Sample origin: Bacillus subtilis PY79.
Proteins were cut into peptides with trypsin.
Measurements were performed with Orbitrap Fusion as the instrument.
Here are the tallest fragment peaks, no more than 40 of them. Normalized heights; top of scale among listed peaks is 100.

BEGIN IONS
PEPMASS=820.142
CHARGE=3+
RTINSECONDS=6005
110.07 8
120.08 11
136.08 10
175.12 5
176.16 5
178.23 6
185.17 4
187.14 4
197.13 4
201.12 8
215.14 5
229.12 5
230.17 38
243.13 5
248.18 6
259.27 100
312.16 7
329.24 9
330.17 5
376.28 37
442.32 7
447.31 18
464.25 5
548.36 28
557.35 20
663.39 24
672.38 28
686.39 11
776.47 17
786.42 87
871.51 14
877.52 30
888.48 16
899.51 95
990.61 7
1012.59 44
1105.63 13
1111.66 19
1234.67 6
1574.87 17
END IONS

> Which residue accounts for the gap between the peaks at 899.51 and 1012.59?
The step is 113.08; leucine or isoleucine (L/I) has residue mass 113.08 and matches it.

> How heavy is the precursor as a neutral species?
2457.404 Da [(m/z − 1.00728) × 3].

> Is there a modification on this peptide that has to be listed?
Yes. To report: a TMT 6/10/11-plex tag on the N-terminus, deamidation on N4 and a TMT 6/10/11-plex tag on K18.

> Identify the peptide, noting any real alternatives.
[TMT6plex]-VIDN[Deamidated]NIIVLEDLTLDTAK[TMT6plex]
ID confidence: 0.98
Also possible: -

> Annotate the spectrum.
internal LT-CO = 187.14 | internal LT-H2O = 197.13 | internal ID-CO = 201.12 | internal LT = 215.14 | internal ID = 229.12 | tag ion = 230.17 | internal LE = 243.13 | internal DLT-H2O = 312.16 | b1 = 329.24 | internal DLT = 330.17 | y1 = 376.28 | b2 = 442.32 | y2 = 447.31 | y3 = 548.36 | b3 = 557.35 | y4 = 663.39 | b4 = 672.38 | y5 = 776.47 | b5 = 786.42 | a6 = 871.51 | y6 = 877.52 | b6 = 899.51 | y7 = 990.61 | b7 = 1012.59 | y8 = 1105.63 | b8 = 1111.66 | y9 = 1234.67

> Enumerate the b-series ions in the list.
b1, b2, b3, b4, b5, b6, b7 and b8.

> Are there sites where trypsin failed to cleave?
No.

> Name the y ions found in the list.
y1, y2, y3, y4, y5, y6, y7, y8 and y9.

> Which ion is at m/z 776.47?
m/z 776.47 is due to y5, that is, the last 5 residues (LDTAK), charge 1+.